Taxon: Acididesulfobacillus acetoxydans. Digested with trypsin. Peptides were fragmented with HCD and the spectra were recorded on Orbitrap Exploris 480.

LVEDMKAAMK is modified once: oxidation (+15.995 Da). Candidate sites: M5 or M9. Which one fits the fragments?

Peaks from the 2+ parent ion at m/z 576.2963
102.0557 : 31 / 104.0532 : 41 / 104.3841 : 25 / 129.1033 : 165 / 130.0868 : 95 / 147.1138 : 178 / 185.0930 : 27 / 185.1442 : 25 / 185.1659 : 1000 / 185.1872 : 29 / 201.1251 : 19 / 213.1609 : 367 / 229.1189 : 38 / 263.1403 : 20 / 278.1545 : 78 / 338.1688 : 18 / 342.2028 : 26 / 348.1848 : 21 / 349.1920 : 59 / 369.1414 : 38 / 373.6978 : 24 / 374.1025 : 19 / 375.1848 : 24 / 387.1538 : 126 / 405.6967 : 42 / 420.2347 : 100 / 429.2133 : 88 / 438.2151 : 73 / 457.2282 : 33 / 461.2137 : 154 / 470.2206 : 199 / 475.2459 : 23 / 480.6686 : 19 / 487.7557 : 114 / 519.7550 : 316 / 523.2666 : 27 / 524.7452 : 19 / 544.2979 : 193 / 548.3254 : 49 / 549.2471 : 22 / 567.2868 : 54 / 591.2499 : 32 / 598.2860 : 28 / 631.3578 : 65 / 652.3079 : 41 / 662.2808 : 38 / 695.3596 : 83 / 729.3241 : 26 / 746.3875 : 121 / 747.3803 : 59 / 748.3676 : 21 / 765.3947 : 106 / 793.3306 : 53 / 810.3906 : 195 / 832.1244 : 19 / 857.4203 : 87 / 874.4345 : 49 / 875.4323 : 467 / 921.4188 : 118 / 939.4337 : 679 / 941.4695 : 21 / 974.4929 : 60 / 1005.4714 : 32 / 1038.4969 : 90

The modification is located at M5, i.e. LVEDM[Oxidation]KAAMK. The ion evidence from y2 at 278.1545, y3 at 349.1920 and y4 at 420.2347 matches a modified M5 and not a modification on M9.

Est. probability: 99%
Assigned peaks: 102.0557 is Imm-E | 104.0532 is Imm-M | 129.1033 is y1-H2O | 130.0868 is y1-NH3 | 147.1138 is y1 | 185.1659 is a2 | 201.1251 is int. VE-CO | 213.1609 is b2 | 229.1189 is int. VE | 278.1545 is y2 | 342.2028 is b3 | 348.1848 is y6++ | 349.1920 is y3 | 373.6978 is y7-CH4SO++ | 405.6967 is y7++ | 420.2347 is y4 | 429.2133 is b8-NH3++ | 457.2282 is b4 | 461.2137 is y8-H2O++ | 470.2206 is y8++ | 487.7557 is y9-CH4SO++ | 519.7550 is y9++ | 544.2979 is precursor-CH4SO++ | 548.3254 is y5 | 567.2868 is precursor-H2O++ | 695.3596 is y6 | 746.3875 is y7-CH4SO | 810.3906 is y7 | 857.4203 is b8-NH3 | 874.4345 is b8 | 875.4323 is y8-CH4SO | 921.4188 is y8-H2O | 939.4337 is y8 | 1005.4714 is b9 | 1038.4969 is y9